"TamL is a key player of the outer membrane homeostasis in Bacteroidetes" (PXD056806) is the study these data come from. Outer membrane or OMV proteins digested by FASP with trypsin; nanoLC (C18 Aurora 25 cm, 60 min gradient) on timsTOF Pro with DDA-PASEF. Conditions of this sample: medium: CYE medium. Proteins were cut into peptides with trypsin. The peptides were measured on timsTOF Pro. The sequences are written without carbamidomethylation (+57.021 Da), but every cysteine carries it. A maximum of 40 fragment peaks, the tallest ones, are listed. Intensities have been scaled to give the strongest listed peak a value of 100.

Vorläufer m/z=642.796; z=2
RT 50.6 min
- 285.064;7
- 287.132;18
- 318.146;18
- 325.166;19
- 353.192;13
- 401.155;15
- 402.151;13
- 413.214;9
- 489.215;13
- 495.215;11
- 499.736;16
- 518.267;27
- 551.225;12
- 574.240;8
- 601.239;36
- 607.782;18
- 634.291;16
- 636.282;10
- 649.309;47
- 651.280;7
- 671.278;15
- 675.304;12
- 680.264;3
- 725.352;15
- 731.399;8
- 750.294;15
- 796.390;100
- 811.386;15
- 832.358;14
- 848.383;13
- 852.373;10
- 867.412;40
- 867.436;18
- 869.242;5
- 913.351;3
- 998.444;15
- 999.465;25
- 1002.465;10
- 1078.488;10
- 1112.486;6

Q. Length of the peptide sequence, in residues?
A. The peptide has 11 residues.

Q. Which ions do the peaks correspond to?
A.
  518.267 y4
  649.309 y5
  325.166 y5 2+
  796.390 y6
  867.412 y7
  998.444 y8
  499.736 y8 2+
  1112.486 y9
  287.132 b3
  489.215 b5
  636.282 b6
  353.192 y3-H2O
  401.155 b4-NH3
  750.294 b7-NH3
  634.291 parent-NH3 2+

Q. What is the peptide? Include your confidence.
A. ATNMAFMFSHK
How sure: 99%
Not ruled out: none

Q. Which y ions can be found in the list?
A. y4, y5, y6, y7, y8 and y9.

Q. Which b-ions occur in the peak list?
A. b3, b5 and b6.

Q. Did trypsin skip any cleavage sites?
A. Missed cleavages: none.